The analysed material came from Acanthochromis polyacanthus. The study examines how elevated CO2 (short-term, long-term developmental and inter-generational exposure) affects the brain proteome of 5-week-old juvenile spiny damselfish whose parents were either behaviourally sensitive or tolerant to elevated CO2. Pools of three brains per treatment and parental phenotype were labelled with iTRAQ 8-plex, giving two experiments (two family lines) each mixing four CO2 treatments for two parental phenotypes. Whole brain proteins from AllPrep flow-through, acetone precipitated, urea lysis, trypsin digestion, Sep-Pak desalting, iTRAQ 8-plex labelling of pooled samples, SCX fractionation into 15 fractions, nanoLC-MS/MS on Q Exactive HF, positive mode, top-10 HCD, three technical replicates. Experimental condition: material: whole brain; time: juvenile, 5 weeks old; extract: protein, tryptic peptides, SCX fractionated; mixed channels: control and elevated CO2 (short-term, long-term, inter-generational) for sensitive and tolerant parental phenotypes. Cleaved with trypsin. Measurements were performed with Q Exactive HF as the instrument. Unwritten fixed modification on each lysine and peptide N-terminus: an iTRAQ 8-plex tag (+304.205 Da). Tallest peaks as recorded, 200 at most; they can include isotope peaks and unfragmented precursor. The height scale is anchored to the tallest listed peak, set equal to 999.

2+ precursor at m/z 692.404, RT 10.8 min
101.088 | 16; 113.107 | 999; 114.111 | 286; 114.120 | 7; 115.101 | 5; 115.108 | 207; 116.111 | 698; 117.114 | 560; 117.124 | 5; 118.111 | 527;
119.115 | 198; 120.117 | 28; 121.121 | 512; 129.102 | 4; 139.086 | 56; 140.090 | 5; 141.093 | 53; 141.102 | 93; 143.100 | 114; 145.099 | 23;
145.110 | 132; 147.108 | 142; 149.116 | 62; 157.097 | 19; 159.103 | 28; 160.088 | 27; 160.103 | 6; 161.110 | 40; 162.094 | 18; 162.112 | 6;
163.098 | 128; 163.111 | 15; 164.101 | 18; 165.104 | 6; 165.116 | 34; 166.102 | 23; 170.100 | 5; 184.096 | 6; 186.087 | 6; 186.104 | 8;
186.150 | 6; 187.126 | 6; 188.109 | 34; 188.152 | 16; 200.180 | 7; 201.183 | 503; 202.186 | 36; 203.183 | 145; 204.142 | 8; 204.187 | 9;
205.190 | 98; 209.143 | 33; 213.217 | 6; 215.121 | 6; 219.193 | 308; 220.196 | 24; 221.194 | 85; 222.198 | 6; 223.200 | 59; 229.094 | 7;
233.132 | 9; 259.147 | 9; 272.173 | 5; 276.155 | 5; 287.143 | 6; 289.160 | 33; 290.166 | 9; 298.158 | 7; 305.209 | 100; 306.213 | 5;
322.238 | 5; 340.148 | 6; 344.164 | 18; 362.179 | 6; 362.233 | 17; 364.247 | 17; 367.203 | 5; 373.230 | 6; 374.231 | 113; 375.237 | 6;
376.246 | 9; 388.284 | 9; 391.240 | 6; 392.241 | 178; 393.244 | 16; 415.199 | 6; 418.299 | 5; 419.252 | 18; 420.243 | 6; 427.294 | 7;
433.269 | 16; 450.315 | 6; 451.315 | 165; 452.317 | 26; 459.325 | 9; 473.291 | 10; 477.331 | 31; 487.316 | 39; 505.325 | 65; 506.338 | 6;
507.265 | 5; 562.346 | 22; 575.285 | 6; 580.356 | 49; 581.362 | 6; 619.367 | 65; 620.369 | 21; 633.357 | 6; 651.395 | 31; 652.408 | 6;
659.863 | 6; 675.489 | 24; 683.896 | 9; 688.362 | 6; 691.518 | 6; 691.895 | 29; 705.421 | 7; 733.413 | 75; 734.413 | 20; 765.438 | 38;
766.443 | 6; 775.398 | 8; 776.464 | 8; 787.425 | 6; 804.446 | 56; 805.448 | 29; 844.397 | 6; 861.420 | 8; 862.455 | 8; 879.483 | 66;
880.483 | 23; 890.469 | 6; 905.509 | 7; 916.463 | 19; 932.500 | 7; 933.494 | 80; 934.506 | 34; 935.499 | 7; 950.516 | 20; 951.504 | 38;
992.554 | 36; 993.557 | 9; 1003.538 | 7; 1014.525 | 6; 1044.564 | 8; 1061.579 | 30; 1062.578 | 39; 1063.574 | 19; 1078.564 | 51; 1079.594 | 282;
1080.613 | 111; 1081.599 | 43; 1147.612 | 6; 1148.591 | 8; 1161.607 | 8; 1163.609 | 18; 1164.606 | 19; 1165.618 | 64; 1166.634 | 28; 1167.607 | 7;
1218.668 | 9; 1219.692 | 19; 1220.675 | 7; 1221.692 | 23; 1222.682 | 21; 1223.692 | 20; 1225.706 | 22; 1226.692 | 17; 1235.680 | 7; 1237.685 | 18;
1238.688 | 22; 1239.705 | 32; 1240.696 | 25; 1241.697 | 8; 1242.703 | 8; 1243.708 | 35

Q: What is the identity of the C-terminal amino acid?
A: The residue is lysine (K).

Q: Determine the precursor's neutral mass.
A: Neutral mass = 2 × (m/z − 1.00728) = 1382.793 Da.

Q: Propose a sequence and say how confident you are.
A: SINNAEK - 99%

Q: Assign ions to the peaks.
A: 451.315 is y1 +K | 580.356 is y2 +E | 651.395 is y3 +A | 765.438 is y4 +N | 879.483 is y5 +N | 992.554 is y6 +I | 392.241 is b1 +S | 505.325 is b2 +I | 619.367 is b3 +N | 733.413 is b4 +N | 804.446 is b5 +A | 933.494 is b6 +E | 562.346 is y2-H2O | 862.455 is y5-NH3 | 487.316 is b2-H2O | 787.425 is b5-NH3 | 916.463 is b6-NH3 | 364.247 is a1 | 477.331 is a2 | 683.896 is p-NH3²⁺ | 305.209 is intact tag | 113.107 is reporter | 114.111 is reporter | 114.120 is reporter | 115.108 is reporter | 116.111 is reporter | 117.114 is reporter | 118.111 is reporter | 119.115 is reporter | 120.117 is reporter | 121.121 is reporter | 306.213 is intact tag iso1 | 393.244 is b1 iso1 | 452.317 is y1 iso1 | 581.362 is y2 iso1 | 620.369 is b3 iso1 | 734.413 is b4 iso1 | 766.443 is y4 iso1 | 805.448 is b5 iso1 | 880.483 is y5 iso1 | 993.557 is y6 iso1

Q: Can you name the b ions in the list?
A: b1, b2, b3, b4, b5 and b6.

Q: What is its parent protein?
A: Small ribosomal subunit protein uS8 (A0A3Q1GHA9), residues 13 to 19.

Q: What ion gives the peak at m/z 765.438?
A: m/z 765.438: y4, the last 4 residues (NAEK), charge 1+.